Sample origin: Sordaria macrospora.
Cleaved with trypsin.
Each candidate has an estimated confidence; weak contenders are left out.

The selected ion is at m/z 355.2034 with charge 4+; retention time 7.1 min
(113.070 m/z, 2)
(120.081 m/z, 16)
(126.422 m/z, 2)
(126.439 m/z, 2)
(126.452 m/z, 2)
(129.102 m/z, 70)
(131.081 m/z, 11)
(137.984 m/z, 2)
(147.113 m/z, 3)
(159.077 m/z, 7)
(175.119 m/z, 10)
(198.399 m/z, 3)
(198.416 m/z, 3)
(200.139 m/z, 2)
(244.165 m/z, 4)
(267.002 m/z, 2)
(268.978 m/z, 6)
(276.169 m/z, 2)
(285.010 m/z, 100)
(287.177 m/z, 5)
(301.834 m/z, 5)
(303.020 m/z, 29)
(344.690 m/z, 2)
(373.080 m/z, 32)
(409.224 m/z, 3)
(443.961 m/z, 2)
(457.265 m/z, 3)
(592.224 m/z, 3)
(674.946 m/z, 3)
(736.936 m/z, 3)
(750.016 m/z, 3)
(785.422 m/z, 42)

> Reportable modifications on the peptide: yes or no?
Modifications to report: none.

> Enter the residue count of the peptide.
Peptide length = 12 residues.

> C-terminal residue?
Arginine, written R.

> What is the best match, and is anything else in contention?
1. AKSAFKPDELRR (very strong, 99%)

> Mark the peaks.
- y6, 785.422
- immonium F, 120.081
- y1, 175.119
- y7++, 457.265
- y5++, 344.690
- b2, 200.139

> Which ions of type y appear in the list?
y1, y5, y6 and y7.

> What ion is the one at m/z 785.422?
The peak at m/z 785.422 is the ion y6, which here means the last 6 residues (PDELRR), charge 1+.